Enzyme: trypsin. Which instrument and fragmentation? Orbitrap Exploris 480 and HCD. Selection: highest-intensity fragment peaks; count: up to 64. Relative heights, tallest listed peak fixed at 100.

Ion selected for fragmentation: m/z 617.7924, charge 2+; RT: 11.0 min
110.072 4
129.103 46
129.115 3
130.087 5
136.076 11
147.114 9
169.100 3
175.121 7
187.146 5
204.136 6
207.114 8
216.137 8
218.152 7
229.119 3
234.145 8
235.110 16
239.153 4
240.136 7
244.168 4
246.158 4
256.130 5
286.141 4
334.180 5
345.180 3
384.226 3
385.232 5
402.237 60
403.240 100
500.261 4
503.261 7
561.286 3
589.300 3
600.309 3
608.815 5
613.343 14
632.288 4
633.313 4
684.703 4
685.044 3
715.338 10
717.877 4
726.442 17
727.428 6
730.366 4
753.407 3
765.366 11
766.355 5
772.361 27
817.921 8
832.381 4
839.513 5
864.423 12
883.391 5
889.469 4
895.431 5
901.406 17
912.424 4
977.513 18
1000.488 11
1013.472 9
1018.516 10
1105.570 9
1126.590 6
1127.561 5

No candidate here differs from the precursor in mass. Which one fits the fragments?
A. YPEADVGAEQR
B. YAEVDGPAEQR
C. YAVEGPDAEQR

C, that is, YAVEGPDAEQR. Matches (b and y ions) = 2 for A, 6 for B and 8 for C.

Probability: 0.99
Marked peaks: 772.361 y7, 901.406 y8, 235.110 b2, 136.076 imm(Y), 1000.488 y9, 715.338 y6, 207.114 a2, 175.121 y1, 503.261 y4, 334.180 b3, 883.391 y8-18, 129.115 imm(R)
Further peaks fit a co-eluting peptide: RQGGTLLITADHGNAEAK (3+, m/z 618.00): 147.114 y1, 218.152 y2, 500.261 b5, 589.300 y6, 613.343 b6, 839.513 b8, 912.424 y9, 1013.472 y10